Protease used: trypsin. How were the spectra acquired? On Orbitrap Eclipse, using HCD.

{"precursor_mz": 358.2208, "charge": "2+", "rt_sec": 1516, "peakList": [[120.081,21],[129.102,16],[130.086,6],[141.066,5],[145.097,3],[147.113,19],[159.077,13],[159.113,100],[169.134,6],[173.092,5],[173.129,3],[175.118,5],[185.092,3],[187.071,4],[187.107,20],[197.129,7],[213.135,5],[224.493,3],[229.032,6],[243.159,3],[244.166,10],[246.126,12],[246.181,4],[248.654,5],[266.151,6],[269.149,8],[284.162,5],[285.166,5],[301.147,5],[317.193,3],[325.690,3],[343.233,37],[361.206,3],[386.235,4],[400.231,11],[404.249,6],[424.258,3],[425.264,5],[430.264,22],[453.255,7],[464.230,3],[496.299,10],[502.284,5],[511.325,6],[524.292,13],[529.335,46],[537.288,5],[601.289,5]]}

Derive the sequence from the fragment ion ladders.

From precursor m/z 358.2208 and charge 2+, the neutral mass comes to 714.427 Da.

y series, read from the C-terminus, starting from water plus a proton (19.018):
y1 147.113: +128.095 = K
y2 246.181: +99.068 = V
y3 343.233: +97.052 = P
y4 430.264: +87.031 = S
y5 529.335: +99.071 = V
From the last y ion to the whole peptide (MH+): 186.10 = possibly S + V

Putting the steps together: [186.10]VSPVK. This is not a full sequence.

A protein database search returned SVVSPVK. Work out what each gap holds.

186.10 Da is SV, whose residues add up to 186.100.
Whole peptide: calculated 714.428 Da, measured 714.427.

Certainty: 98%
Matched peaks: y1-H2O (129.102); y1-NH3 (130.086); y1 (147.113); a2 (159.113); internal PV-CO (169.134); internal SP (185.092); b2 (187.107); internal PV (197.129); y2 (246.181); internal VSP-H2O (266.151); internal VSP (284.162); y3 (343.233); y4 (430.264); y5-H2O (511.325); y5 (529.335)